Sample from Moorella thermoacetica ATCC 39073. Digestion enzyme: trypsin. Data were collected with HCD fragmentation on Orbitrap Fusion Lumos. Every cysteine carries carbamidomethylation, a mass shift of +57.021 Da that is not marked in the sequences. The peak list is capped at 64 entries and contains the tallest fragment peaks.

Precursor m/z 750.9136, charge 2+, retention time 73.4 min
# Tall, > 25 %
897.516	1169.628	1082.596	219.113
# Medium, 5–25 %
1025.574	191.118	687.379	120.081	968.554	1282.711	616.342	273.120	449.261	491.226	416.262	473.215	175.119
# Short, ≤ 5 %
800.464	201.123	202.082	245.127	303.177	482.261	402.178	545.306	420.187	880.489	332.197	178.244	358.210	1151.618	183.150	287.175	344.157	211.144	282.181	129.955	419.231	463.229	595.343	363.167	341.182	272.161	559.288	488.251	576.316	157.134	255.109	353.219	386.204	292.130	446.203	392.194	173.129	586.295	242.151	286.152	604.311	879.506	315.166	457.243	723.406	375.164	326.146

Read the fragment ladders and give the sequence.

The precursor ion at m/z 750.9136 carries charge 2+, so its neutral mass is 1499.813 Da.

From a start of water plus a proton (19.018), the y ions read from the C-terminal end:
y1 175.119: +156.101 = R
y2 303.177: +128.058 = Q
y3 416.262: +113.085 = L/I
y4 545.306: +129.044 = E
y5 616.342: +71.036 = A
y6 687.379: +71.037 = A
y7 800.464: +113.085 = L/I
y8 897.516: +97.052 = P
y9 968.554: +71.038 = A
y10 1025.574: +57.020 = G
y11 1082.596: +57.022 = G
y12 1169.628: +87.032 = S
y13 1282.711: +113.083 = L/I
MH+ minus the last y ion: 218.11 = a gap, perhaps A + F

b ladder (N-terminus first), start = proton (1.007):
b2 219.113: +218.106 = a gap, perhaps A + F
b3 332.197: +113.084 = L/I
b4 419.231: +87.034 = S
b 604.311: +185.080 = a gap, perhaps A + N, or G + Q

Partial sequence: (218.106 Da)LSGGAPLAAELQR. L stands for leucine or isoleucine, which have the same mass.

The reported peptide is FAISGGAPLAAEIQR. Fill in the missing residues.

Gap 218.106 -> FA (218.106)
Calculated mass 1499.810 Da; observed 1499.813 Da.

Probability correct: 99%
Peaks accounted for: 120.08: imm(F) | 173.13: internal-IS-CO | 175.12: y1 | 183.15: internal-PL-CO | 191.12: a2 | 201.12: internal-IS | 202.08: internal-SGG | 211.14: internal-PL | 219.11: b2 | 242.15: internal-IQ | 272.16: internal-AIS | 273.12: internal-SGGA | 282.18: internal-APL | 286.15: y2-NH3 | 303.18: y2 | 315.17: internal-ISGG | 332.20: b3 | 353.22: internal-APLA | 416.26: y3 | 419.23: b4 | 449.26: y8++ | 482.26: internal-PLAAE | 545.31: y4 | 576.32: y12-H2O++ | 586.30: b7-H2O | 595.34: internal-PLAAEI | 604.31: b7 | 616.34: y5 | 687.38: y6 | 800.46: y7 | 879.51: y8-H2O | 880.49: y8-NH3 | 897.52: y8 | 968.55: y9 | 1025.57: y10 | 1082.60: y11 | 1151.62: y12-H2O | 1169.63: y12 | 1282.71: y13